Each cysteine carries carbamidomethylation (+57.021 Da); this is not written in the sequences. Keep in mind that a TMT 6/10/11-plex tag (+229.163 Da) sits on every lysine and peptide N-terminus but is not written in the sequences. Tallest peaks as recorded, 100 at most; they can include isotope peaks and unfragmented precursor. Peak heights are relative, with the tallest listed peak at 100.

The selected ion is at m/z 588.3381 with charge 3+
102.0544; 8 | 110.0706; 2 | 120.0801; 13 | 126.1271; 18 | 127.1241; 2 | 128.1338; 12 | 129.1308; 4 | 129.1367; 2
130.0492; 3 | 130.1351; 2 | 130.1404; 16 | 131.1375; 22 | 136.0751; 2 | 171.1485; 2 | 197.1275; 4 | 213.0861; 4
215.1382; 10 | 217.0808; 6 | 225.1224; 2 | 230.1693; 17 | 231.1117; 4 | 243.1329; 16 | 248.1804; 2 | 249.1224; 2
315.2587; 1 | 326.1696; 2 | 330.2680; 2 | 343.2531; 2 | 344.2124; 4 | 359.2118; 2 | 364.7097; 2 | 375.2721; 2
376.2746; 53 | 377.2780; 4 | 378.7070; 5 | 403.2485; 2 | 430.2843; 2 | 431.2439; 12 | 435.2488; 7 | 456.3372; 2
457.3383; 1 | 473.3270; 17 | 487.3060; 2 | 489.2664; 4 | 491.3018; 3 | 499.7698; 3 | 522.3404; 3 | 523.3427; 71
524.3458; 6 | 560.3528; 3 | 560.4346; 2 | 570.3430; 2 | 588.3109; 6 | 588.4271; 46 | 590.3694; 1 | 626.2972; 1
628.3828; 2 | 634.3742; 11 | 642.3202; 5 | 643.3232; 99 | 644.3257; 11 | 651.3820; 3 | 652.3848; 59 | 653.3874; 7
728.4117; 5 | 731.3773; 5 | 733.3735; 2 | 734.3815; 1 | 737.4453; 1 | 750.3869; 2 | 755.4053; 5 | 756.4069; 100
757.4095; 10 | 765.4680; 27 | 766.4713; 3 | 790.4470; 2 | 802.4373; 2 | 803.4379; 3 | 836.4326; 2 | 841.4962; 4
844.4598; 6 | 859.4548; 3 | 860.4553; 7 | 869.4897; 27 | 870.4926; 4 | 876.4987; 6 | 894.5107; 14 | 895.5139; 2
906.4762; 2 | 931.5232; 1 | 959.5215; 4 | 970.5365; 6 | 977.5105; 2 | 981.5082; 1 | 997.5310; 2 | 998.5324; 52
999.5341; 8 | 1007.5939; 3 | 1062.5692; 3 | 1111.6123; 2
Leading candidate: NSPDILEIEFK (prob. 99%)
Share of listed intensity explained: 78% | Source protein: argininosuccinate synthase (ASS1, A0ABI7Y4R5) | Position in protein: 269-279 | Stretches of unproven order: P3-D4
Fragment matches: 102.0544 = imm E | 120.0801 = imm F | 126.1271 = reporter | 127.1241 = reporter | 128.1338 = reporter | 129.1308 = reporter | 129.1367 = reporter | 130.1351 = reporter | 130.1404 = reporter | 131.1375 = reporter | 213.0861 = int(PD) | 215.1382 = int(LE-CO) | 225.1224 = int(LE-H2O) | 230.1693 = whole tag | 243.1329 = int(LE) | 326.1696 = int(PDI) | 344.2124 = b1 | 376.2746 = y1 | 377.2780 = y1 isotope | 403.2485 = a2 | 431.2439 = b2 | 523.3427 = y2 | 524.3458 = y2 isotope | 626.2972 = b4-NH3 | 634.3742 = y3-H2O | 643.3232 = b4 | 644.3257 = b4 isotope | 652.3848 = y3 | 653.3874 = y3 isotope | 728.4117 = a5 | 756.4069 = b5 | 757.4095 = b5 isotope | 765.4680 = y4 | 766.4713 = y4 isotope | 841.4962 = a6 | 869.4897 = b6 | 870.4926 = b6 isotope | 876.4987 = y5-H2O | 894.5107 = y5 | 895.5139 = y5 isotope | 970.5365 = a7 | 981.5082 = b7-NH3 | 998.5324 = b7 | 999.5341 = b7 isotope | 1007.5939 = y6 | 1111.6123 = b8

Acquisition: The material is from Felis catus. Recorded for this sample: material: kidney cortex. The enzyme used for digestion was trypsin. The experiment used Orbitrap Fusion Lumos as its mass spectrometer.